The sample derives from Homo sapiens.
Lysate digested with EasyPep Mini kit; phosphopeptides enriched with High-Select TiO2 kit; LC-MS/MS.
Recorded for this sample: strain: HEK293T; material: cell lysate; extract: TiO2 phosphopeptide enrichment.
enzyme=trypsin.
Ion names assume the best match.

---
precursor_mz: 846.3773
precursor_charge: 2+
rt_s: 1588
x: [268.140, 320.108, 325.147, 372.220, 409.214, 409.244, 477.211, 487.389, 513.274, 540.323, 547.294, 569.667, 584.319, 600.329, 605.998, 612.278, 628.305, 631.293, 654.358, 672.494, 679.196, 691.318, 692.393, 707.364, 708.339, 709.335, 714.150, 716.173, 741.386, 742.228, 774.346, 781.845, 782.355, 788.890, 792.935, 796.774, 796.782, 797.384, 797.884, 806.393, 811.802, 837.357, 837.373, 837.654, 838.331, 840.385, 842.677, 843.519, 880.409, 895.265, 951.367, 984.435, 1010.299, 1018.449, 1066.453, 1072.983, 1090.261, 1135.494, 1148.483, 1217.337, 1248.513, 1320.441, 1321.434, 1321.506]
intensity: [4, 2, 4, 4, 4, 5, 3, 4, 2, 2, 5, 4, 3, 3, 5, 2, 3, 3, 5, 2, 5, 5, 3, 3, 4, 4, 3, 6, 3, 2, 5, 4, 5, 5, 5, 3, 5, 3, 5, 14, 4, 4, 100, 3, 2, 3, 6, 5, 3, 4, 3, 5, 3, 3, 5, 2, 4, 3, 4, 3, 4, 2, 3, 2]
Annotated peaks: {"precursor-H2O++": 837.373, "y6-NH3+": 691.318, "b8+": 984.435, "precursor-H3PO4++ isotope": 797.884, "b2-H2O+": 268.140, "y6+": 708.339, "y13++": 781.845, "y3+": 409.214, "y7+": 951.367, "precursor-H3PO4++": 797.384, "y9+": 1135.494, "b7+": 741.386, "b6+": 628.305}
ID: ERPSSAIY[+79.9663]PSDSFR (90%)
Molecular formula: C70H107N20O27P | Cleavages seen: 6 of 13 | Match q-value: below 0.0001 | Source protein: Rho guanine nucleotide exchange factor 2 (ARHGEF2, Q92974) | Protein positions: 118-131 | Species: Homo sapiens | Measured neutral mass: 1690.740 Da | Order not fixed by the main ion series: R2-S5, P9-D11, S12-R14